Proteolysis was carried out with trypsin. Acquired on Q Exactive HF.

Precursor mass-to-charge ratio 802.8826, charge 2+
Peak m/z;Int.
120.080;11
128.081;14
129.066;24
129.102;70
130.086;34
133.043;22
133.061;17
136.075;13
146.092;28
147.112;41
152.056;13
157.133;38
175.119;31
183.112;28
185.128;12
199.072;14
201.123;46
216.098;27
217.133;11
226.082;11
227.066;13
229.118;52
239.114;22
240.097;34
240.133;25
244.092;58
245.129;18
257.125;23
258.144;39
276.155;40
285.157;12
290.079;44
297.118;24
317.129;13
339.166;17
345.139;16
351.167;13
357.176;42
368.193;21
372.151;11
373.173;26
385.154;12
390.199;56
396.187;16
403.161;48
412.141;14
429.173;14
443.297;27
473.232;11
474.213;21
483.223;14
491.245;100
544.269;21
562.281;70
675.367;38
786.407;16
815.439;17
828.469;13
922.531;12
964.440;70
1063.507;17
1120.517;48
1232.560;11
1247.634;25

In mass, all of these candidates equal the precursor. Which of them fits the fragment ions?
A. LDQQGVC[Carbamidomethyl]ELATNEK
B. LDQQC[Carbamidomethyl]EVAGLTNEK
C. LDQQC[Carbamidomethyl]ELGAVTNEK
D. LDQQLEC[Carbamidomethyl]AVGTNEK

The peptide is LDQQGVC[Carbamidomethyl]ELATNEK (A).

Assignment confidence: 99%
Identified fragments: {"y_1-H2O": 129.10, "y_1-NH3": 130.09, "immonium C(cam)": 133.04, "y_1": 147.11, "internal LA-CO": 157.13, "internal LA": 185.13, "a_2": 201.12, "internal TN": 216.10, "b_2": 229.12, "internal DQ": 244.09, "internal QQ": 257.13, "y_2-H2O": 258.14, "y_2": 276.16, "internal QGV": 285.16, "internal C[Carbamidomethyl]E": 290.08, "internal GVC[Carbamidomethyl]": 317.13, "b_3-H2O": 339.17, "internal TNE": 345.14, "b_3": 357.18, "internal DQQ": 372.15, "y_3-NH3": 373.17, "internal C[Carbamidomethyl]EL-H2O": 385.15, "y_3": 390.20, "internal C[Carbamidomethyl]EL": 403.16, "internal DQQG": 429.17, "y_4-H2O": 473.23, "y_4-NH3": 474.21, "y_4": 491.25, "y_5-H2O": 544.27, "y_5": 562.28, "y_6": 675.37, "y_7-H2O": 786.41, "y_8": 964.44, "y_9": 1063.51, "y_10": 1120.52}